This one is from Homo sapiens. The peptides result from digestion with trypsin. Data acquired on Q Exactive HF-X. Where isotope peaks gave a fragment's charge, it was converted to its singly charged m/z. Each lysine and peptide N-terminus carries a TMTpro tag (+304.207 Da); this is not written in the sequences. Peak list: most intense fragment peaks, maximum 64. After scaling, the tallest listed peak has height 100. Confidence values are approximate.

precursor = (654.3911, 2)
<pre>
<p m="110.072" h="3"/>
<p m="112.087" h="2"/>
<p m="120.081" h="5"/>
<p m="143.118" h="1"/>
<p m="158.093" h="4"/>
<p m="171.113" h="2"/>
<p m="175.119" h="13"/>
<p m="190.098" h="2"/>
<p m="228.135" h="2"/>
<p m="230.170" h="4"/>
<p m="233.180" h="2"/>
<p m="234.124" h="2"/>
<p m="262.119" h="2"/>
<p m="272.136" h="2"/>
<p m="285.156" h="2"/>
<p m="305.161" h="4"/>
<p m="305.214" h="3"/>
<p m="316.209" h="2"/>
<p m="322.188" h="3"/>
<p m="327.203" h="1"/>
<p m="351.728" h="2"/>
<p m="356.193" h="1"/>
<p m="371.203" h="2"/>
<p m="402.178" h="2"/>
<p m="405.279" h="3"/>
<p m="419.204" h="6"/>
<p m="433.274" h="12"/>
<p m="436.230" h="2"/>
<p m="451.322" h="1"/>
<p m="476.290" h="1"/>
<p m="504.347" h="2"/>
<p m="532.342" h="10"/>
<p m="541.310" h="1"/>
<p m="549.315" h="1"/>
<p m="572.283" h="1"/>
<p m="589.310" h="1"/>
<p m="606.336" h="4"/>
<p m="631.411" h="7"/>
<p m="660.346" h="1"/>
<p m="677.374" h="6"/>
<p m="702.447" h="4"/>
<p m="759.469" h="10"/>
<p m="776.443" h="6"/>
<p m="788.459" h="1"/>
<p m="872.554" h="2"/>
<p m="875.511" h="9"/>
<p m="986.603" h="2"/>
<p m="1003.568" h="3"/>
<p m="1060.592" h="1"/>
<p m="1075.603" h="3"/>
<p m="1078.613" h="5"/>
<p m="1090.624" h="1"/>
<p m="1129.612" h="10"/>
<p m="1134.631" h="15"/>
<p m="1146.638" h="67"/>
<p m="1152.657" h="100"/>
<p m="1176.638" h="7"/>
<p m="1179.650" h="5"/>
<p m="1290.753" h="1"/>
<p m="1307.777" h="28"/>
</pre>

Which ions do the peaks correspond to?
| m/z | ion |
|---|---|
| 175.119 | y1 |
| 322.188 | y2 |
| 436.230 | y3 |
| 549.315 | y4 |
| 606.336 | y5 |
| 677.374 | y6 |
| 776.443 | y7 |
| 875.511 | y8 |
| 433.274 | b1 |
| 532.342 | b2 |
| 631.411 | b3 |
| 702.447 | b4 |
| 759.469 | b5 |
| 872.554 | b6 |
| 986.603 | b7 |
| 158.093 | y1-17 |
| 305.161 | y2-17 |
| 419.204 | y3-17 |
| 589.310 | y5-17 |
| 660.346 | y6-17 |
| 405.279 | a1 |
| 504.347 | a2 |
| 1307.777 | prec |
| 228.135 | VAG internal |
| 285.156 | GLN internal |
| 327.203 | VVAG internal |
| 356.193 | AGLN internal |
| 112.087 | imm. R-17 |
| 120.081 | imm. F |
| 305.214 | cleaved tag |

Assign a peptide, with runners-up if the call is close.
1) QVVAGLNFR (confident)